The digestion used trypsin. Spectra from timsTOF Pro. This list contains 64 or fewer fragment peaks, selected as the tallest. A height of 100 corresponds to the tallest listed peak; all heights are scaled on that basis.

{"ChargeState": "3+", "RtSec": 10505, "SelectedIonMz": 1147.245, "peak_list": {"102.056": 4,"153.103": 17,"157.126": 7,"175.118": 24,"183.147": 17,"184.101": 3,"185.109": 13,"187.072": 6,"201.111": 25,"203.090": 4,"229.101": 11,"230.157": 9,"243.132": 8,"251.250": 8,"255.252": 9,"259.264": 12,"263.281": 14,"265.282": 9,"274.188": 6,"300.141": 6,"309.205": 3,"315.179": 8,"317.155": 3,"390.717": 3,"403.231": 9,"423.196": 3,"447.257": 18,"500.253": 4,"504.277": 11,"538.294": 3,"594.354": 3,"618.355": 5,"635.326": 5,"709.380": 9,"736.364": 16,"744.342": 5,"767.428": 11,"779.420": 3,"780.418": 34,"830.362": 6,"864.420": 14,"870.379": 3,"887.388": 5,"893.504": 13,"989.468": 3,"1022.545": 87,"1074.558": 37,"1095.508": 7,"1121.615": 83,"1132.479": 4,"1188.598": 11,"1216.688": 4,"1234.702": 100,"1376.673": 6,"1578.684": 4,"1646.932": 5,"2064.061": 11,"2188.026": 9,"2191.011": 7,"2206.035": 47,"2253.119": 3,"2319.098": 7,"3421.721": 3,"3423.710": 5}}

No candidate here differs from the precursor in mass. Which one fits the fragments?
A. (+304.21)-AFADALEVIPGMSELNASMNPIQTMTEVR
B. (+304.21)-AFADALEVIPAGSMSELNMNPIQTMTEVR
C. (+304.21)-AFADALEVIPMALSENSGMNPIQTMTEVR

C: (+304.21)-AFADALEVIPMALSENSGMNPIQTMTEVR.

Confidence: 99%
Marked peaks:
- 1234.702: b9
- 1022.545: b7
- 1121.615: b8
- 2206.035: y20
- 1074.558: y9
- 780.418: b5
- 175.118: y1
- 736.364: y6
- 864.420: y7
- 893.504: b6
- 1188.598: y10
- 229.101: int(PM)
- 504.277: y4
- 2064.061: b17
- 709.380: b4
- 403.231: y3
- 2188.026: y20-H2O
- 243.132: int(LE)
- 2319.098: y21
- 1376.673: y12
- 187.072: int(AD)
- 274.188: y2
- 1646.932: b13
- 635.326: y5
- 1216.688: b9-H2O
- 102.056: Imm-E
- 500.253: int(PMALS)
- 989.468: y18²⁺
- 594.354: b3